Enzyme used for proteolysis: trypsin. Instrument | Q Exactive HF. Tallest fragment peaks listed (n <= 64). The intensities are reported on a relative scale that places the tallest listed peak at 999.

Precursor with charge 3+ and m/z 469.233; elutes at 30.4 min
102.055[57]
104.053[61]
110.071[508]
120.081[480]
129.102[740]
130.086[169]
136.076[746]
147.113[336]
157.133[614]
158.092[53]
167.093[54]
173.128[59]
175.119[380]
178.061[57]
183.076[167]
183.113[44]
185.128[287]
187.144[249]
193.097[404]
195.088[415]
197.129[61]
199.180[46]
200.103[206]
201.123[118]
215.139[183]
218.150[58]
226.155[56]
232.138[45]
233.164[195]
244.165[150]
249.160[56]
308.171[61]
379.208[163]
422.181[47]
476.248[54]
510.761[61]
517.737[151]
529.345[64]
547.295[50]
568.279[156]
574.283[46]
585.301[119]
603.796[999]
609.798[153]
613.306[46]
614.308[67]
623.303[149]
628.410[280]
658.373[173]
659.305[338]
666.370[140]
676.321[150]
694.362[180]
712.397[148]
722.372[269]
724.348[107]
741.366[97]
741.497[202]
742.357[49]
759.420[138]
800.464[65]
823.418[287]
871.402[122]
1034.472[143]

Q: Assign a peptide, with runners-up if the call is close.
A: AQADRLNEEFGR, 99%

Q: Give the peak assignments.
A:
175.119 → y1
232.138 → y2
379.208 → y3
510.761 → y8++
568.279 → y9++
603.796 → y10++
200.103 → b2
158.092 → y1-NH3
659.305 → y11-NH3++
183.076 → b2-NH3
102.055 → imm E
120.081 → imm F

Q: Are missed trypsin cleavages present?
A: Number missed: 1, directly after R5.